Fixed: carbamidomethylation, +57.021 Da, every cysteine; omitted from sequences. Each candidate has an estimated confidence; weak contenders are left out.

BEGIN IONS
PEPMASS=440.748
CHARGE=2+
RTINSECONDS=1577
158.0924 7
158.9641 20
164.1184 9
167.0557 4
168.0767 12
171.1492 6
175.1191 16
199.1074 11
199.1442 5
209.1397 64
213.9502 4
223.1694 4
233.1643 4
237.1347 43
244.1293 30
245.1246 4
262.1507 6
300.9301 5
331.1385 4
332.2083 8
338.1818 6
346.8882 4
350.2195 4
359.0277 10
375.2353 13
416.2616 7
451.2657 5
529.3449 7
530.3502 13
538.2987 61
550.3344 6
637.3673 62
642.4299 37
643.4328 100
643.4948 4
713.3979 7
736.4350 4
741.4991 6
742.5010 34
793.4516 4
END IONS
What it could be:
1. SGVVYISR: 0.50
2. SGVVYLSR: 0.50
Observed mass: 879.481 Da
Explained peaks, assuming the first:
  175.1191 y1
  262.1507 y2
  375.2353 y3
  538.2987 y4
  637.3673 y5
  736.4350 y6
  793.4516 y7
  244.1293 b3
  158.0924 y1-NH3
  245.1246 y2-NH3
Probably co-isolated: HVLILAGR [z=2] - b2 237.1347, b3 350.2195, y4 416.2616, y5 529.3449, y6 642.4299, y7 741.4991

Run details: Mycelia grown in YEPD, lysed in urea buffer, TCA/acetone precipitated, trypsin digested, high-pH reverse-phase fractionated, anti-lactyllysine immunoaffinity enriched; nanoLC C18 reversed-phase, Q Exactive Orbitrap data-dependent MS/MS. Experimental condition: organism: Botrytis cinerea; strain: B05.10; material: mycelium; genotype: wild type; medium: YEPD; extract: anti-lactyllysine enriched tryptic peptides. enzyme=trypsin. The measurements used Q Exactive HF as the mass spectrometer and HCD for fragmentation.